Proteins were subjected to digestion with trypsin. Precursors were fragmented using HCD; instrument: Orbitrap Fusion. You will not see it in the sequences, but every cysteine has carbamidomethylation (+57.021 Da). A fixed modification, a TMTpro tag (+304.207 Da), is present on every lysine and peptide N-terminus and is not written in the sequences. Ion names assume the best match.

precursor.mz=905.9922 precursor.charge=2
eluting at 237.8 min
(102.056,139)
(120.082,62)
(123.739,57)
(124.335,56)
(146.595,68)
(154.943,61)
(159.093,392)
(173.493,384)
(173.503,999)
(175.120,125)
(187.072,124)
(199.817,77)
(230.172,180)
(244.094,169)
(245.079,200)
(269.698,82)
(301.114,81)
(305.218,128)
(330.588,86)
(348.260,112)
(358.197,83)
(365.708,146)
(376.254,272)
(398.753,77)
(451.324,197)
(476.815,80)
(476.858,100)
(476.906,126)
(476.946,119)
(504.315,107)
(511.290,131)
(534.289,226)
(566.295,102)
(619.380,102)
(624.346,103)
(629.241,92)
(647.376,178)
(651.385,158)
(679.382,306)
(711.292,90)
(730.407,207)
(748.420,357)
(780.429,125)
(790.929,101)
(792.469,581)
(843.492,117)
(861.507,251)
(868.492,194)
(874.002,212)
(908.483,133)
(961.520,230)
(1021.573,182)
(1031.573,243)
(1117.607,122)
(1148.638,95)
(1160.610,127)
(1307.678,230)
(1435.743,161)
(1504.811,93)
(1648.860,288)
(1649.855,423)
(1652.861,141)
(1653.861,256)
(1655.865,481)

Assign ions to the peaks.
175.120: y1 +R | 1031.573: y9 | 1160.610: y10 +E | 1307.678: y11 +F | 1435.743: y12 +Q | 376.254: b1 +A | 504.315: b2 +Q | 651.385: b3 +F | 780.429: b4 +E | 908.483: b5 +Q | 1021.573: b6 +L | 348.260: a1 | 102.056: immonium E | 120.082: immonium F | 305.218: intact tag

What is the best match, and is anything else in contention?
AQFEQLCASLLAR - confident

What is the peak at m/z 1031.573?
At m/z 1031.573: y9, corresponding to the last 9 residues (QLCASLLAR), charge 1+.

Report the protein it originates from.
Heat shock 70 kDa protein 4L (Hspa4l, P48722), residues 304 to 316.